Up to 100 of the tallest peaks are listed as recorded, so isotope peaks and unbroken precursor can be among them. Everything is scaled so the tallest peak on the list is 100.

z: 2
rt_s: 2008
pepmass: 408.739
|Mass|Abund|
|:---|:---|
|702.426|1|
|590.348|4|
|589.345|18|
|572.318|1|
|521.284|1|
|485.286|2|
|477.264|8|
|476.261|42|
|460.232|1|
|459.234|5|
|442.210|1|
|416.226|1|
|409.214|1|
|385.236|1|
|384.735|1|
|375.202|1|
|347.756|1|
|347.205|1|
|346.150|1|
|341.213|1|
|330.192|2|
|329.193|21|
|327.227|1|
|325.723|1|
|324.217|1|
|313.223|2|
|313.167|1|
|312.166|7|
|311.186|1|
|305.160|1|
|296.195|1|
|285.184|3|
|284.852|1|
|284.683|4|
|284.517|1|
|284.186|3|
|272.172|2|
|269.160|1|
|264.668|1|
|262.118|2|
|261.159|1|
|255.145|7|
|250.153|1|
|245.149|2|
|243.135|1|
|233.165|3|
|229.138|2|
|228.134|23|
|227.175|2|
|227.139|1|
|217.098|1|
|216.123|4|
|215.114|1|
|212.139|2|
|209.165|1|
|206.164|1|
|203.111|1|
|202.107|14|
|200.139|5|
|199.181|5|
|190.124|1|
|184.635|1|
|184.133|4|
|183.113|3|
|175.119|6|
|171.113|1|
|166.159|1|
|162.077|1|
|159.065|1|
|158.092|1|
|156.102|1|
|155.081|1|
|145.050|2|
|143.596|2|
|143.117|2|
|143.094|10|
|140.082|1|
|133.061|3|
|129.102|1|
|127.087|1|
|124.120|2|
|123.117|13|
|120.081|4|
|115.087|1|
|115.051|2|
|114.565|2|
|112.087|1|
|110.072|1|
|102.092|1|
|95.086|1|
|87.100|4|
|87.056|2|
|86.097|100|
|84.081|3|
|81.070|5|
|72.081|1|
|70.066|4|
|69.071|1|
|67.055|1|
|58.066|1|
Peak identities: 175.119 [y1 +R]; 272.172 [y2 +P]; 329.193 [y3 +G]; 476.261 [y4 +F]; 589.345 [y5 +L]; 702.426 [y6 +L]; 115.051 [b2 +GG]; 228.134 [b3 +L]; 158.092 [y1-NH3]; 255.145 [y2-NH3]; 312.166 [y3-NH3]; 459.234 [y4-NH3]; 572.318 [y5-NH3]; 87.056 [a2]; 200.139 [a3]; 127.087 [int. GP-CO]; 143.117 [int. GL-CO]; 155.081 [int. GP]; 171.113 [int. GL]; 199.181 [int. LL-CO]; 227.175 [int. LL]; 233.165 [int. LF-CO]; 261.159 [int. LF]; 70.066 [Imm-P]; 86.097 [Imm-L/I]; 112.087 [Imm-R-NH3]; 120.081 [Imm-F]; 87.100 [Imm-L/I isotope]; 229.138 [b3 isotope]; 313.167 [y3-NH3 isotope]; 330.192 [y3 isotope]; 477.264 [y4 isotope]; 590.348 [y5 isotope]
First choice: GGLLFGPR
Certainty: 0.99
Modifications: none
Chemical formula: C38H61N11O9
Calculated mass: 815.4654 Da
Share of listed intensity explained: 70%
Protein's organism: Toxoplasma gondii
Stretches of unproven order: none

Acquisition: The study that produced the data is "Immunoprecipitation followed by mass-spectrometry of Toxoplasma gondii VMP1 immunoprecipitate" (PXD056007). Organism: Toxoplasma gondii RH. Experimental condition: strain: RH TIR1; material: tachyzoites grown in human foreskin fibroblasts; genotype: VMP1 auxin-inducible degron, HA-tagged; treatment: no auxin (IAA); time: 48 h post-infection; extract: anti-HA immunoprecipitate. Proteins were subjected to digestion with trypsin. Instrument: Q Exactive HF; fragmentation: HCD.